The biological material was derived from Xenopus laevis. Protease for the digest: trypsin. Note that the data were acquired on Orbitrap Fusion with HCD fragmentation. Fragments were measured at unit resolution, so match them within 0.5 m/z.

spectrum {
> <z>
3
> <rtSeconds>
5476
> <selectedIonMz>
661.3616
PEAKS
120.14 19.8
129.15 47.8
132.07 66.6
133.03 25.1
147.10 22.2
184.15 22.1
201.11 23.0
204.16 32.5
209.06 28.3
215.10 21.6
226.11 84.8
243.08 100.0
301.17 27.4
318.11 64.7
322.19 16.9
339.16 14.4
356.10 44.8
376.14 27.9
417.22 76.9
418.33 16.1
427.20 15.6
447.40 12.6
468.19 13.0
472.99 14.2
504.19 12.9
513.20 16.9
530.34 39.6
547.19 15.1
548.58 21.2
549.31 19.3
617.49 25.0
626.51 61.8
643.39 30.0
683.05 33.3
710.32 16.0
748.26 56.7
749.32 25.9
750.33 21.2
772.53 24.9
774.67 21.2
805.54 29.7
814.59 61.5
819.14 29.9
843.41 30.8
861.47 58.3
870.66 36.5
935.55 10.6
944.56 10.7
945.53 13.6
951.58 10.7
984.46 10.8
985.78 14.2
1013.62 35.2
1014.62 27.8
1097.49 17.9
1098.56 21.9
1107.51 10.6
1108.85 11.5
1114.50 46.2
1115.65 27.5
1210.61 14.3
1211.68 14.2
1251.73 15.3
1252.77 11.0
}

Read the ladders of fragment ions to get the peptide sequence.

The precursor, m/z 661.3616 with charge state 3+, has neutral mass 1981.063 Da.

y ladder (C-terminus first), start = water + proton (19.018):
y1 147.10: +128.08 = K/Q
y2 204.16: +57.06 = G
y3 318.11: +113.95 = N
y4 417.22: +99.11 = V
y5 530.34: +113.12 = L/I
y6 643.39: +113.05 = L/I
y7 772.53: +129.14 = E
y8 843.41: +70.88 = A
y10 1013.62: +170.21 = possibly A + V, or G + L/I
y11 1114.50: +100.88 = T
y12 1251.73: +137.23 = H
From the end of the y ladder to the whole peptide (MH+): 730.34 = a gap, not read here

b series read N-terminus first; origin at a proton (1.007):
b2 243.08: +242.07 = possibly E + L/I, or K/Q + N
b3 356.10: +113.02 = L/I
b(n) 1210.61: +854.51 = a gap, not read here

b 356.10 plus y 1251.73 differs from the neutral mass plus two protons by 375.25 = a gap, not read here

The steps fix (242.07 Da)L(375.25 Da)HT(170.21 Da)AELLVNG(K/Q), where a mass stands for residues that they leave open. L = Leu or Ile.

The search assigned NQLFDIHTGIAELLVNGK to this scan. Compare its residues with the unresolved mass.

- NQ: calculated 242.102, observed 242.07
- FDI: calculated 375.179, observed 375.25
- GI: calculated 170.106, observed 170.21
Peptide mass: 1981.063 Da (calculated).

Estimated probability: 99%
Annotated peaks:
147.10 y1
204.16 y2
318.11 y3
417.22 y4
209.06 y4^2
530.34 y5
643.39 y6
322.19 y6^2
772.53 y7
843.41 y8
1013.62 y10
1114.50 y11
1251.73 y12
626.51 y12^2
683.05 y13^2
870.66 y16^2
243.08 b2
356.10 b3
1210.61 b11
129.15 y1-18
301.17 y3-17
339.16 b3-17
215.10 a2
617.49 y12-18^2 or y17-18^3
120.14 immonium F
418.33 y4 iso1
1014.62 y10 iso1
1115.65 y11 iso1
1252.77 y12 iso1